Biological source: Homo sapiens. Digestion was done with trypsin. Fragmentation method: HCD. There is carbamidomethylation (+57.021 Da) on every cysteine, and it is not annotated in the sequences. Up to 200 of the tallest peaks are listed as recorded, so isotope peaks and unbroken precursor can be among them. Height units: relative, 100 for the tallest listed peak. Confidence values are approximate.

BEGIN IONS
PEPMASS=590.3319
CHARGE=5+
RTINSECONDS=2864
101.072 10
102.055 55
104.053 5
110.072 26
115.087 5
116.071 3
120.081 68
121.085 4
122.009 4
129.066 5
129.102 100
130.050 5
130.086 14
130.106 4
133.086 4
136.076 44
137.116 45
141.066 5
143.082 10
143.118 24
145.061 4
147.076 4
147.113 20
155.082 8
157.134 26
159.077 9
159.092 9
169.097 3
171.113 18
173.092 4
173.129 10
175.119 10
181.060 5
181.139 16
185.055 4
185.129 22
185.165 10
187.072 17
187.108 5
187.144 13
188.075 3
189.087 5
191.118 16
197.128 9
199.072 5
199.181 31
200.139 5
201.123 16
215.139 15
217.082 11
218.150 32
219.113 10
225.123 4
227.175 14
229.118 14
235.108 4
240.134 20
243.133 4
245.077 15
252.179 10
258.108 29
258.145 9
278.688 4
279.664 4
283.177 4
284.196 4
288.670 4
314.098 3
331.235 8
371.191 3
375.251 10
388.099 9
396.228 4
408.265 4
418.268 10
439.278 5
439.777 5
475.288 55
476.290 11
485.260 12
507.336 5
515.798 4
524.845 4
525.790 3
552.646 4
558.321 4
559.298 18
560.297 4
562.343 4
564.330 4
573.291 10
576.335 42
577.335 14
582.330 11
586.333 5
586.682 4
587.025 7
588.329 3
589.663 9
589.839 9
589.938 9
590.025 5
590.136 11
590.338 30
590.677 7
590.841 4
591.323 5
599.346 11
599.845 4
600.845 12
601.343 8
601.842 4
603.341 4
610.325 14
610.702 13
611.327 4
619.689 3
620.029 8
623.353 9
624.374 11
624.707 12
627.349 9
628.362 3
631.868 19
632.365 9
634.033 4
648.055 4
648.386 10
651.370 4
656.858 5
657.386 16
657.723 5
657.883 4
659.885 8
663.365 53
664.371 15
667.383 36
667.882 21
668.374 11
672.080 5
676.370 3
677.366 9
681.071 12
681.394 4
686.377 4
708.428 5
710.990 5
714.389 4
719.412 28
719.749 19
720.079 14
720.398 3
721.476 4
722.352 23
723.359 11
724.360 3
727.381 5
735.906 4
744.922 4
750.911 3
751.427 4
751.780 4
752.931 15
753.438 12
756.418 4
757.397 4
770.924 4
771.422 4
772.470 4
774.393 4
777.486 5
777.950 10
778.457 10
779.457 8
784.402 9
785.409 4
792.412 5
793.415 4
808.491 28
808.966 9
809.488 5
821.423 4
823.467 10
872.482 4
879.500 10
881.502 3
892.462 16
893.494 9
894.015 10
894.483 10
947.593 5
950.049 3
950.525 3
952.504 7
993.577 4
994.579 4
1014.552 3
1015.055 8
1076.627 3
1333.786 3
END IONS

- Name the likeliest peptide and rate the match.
  KELSDIAHRIVAPGKGILAADESTGSIAK, 99%

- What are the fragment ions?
  immonium E at 102.055, immonium H at 110.072, y1-H2O at 129.102, y1-NH3 at 130.086, y1-H2O isotope at 130.106, y1 at 147.113, y2-H2O at 200.139, y2-NH3 at 201.123, y2 at 218.150, b2-H2O at 240.134, int AAD at 258.108, b2 at 258.145, y6-H2O 2+ at 279.664, int PGK at 283.177, int IVA at 284.196, y6 2+ at 288.670, y3 at 331.235, int LAAD at 371.191, y4 at 418.268, y5 at 475.288, y5 isotope at 476.290, b9 2+ at 525.790, b16 3+ at 558.321, b5 at 573.291, y6 at 576.335, y6 isotope at 577.335, b10 2+ at 582.330, b11-NH3 2+ at 623.353, b11 2+ at 631.868, b11 2+ isotope at 632.365, b19 3+ at 657.386, b19 3+ isotope at 657.723, y7 at 663.365, y7 isotope at 664.371, b12 2+ at 667.383, b12 2+ isotope at 667.882, b20 3+ at 681.071, b6 at 686.377, b21 3+ at 719.412, b21 3+ isotope at 719.749, b21 3+ 2nd isotope at 720.079, b14-NH3 2+ at 735.906, y8-H2O at 774.393, y8 at 792.412, y8 isotope at 793.415

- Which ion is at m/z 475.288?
  mz=475.288; ion=y5; description=the last 5 residues (GSIAK), charge 1+

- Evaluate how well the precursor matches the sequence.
  The theoretical m/z is 590.3300, which gives an error of +3.1 ppm.

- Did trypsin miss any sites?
  3, on the C-terminal side of K1, R9 and K15.

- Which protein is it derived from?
  Fructose-bisphosphate aldolase A (ALDOA, P04075), residues 14 to 42.